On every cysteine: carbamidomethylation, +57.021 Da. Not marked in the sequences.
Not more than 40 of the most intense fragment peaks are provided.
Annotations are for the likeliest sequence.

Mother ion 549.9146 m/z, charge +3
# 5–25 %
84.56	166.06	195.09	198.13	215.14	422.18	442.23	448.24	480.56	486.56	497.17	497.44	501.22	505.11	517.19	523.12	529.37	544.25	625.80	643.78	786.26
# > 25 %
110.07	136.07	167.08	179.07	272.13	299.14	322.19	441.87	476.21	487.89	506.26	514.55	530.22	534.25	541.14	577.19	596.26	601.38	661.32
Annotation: 534.25 y5, 442.23 y8(2+), 661.32 y12(2+), 272.13 y3-17, 299.14 a2, 544.25 p-17(3+), 110.07 imm H, 136.07 imm Y
Sequence: YYGHEDVHLMNGGR
Est. probability: 60%
Observed mass: 1646.722 Da

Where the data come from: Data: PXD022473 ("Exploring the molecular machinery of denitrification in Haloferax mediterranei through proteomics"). The sample under study is from Haloferax mediterranei ATCC 33500. Experimental condition: strain: R-4 (ATCC 33500); material: membrane fraction (detergent micelles); genotype: wild type; treatment: anaerobic with 50 mM nitrate (denitrifying); time: 6 days anaerobic incubation; medium: 20% salt water with 0.5% yeast extract; extract: Triton X-100 solubilised membrane proteins; method: reversed-phase peptide LC, positive ESI QTOF, Auto MS/MS. Proteolysis was carried out with trypsin. Fragment ions were generated by CID.